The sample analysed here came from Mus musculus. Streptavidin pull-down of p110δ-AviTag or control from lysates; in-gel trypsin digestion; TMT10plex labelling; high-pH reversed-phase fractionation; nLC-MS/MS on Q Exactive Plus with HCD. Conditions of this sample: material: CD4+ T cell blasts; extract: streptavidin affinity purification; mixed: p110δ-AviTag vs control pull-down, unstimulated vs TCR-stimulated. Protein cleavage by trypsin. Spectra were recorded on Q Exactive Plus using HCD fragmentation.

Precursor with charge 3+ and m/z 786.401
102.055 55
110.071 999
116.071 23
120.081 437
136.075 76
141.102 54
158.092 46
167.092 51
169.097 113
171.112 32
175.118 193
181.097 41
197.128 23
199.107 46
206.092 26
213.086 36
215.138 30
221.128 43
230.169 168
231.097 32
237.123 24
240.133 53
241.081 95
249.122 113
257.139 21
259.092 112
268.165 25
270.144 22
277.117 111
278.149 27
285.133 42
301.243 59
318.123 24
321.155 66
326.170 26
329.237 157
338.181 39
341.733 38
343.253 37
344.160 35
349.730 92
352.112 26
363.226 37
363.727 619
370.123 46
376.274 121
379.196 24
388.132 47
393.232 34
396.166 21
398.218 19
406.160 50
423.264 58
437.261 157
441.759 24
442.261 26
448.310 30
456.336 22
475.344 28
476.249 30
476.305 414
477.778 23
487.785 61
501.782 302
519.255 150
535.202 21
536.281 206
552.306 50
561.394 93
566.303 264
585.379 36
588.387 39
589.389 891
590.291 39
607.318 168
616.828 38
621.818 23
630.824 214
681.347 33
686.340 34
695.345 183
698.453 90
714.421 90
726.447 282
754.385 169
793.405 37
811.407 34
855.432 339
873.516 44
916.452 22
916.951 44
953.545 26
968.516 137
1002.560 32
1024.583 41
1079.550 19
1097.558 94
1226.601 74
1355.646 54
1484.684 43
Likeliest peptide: (+229.16)-VFLHFEEEEITFAPTYR, 99%
Modified residues: a TMT 6/10/11-plex tag on the N-terminus; Elemental formula: C109[13C]4H162N23[15N]O31; Monoisotopic mass: 2356.1942 Da; Matched intensity: 85%; Cleavages seen: 15 of 16; From protein: Phosphatidylinositol 3,4,5-trisphosphate 5-phosphatase 1 (Inpp5d, Q9ES52); Residues whose order the peaks leave open: P14-T15
Fragment ions: imm. H at 110.071 | b_3 at 589.389 | b_4++ at 363.727 | imm. F at 120.081 | b_2 at 476.305 | y_7 at 855.432 | b_6++ at 501.782 | b_4 at 726.447 | b_7++ at 566.303 | b_8++ at 630.824 | y_4 at 536.281 | y_1 at 175.118 | b_9++ at 695.345 | y_6 at 754.385 | tag ion at 230.169 | y_5 at 607.318 | b_5++ at 437.261 | b_1 at 329.237 | y_4-NH3 at 519.255 | y_8 at 968.516 | internal AP at 169.097 | internal TF at 249.122 | internal EE at 259.092 | internal FE at 277.117 | internal EE-H2O at 241.081 | y_9 at 1097.558 | a_3 at 561.394 | a_4 at 698.453 | imm. Y at 136.075 | y_10 at 1226.601 | y_2-NH3 at 321.155 | a_1 at 301.243 | imm. E at 102.055 | internal AP-CO at 141.102 | y_11 at 1355.646 | internal FEE at 406.160 | internal EEE at 388.132 | internal PT at 199.107 | internal EEE-H2O at 370.123 | y_1-NH3 at 158.092 | b_5 at 873.516 | internal TF-CO at 221.128 | y_12 at 1484.684 | internal HF at 285.133 | internal PT-H2O at 181.097 | y_2 at 338.181 | y_5-NH3 at 590.291 | b_11-H2O++ at 793.405 | b_9-H2O++ at 686.340 | internal PT-CO at 171.112 | b_6 at 1002.560 | internal EE-CO at 231.097 | a_2 at 448.310 | y_8-NH3++ at 476.249 | internal IT at 215.138 | internal IT-H2O at 197.128 | b_8-H2O++ at 621.818 | internal APT at 270.144 | internal HF-CO at 257.139 | internal FEEE at 535.202 | y_9-H2O at 1079.550 | internal FLH at 398.218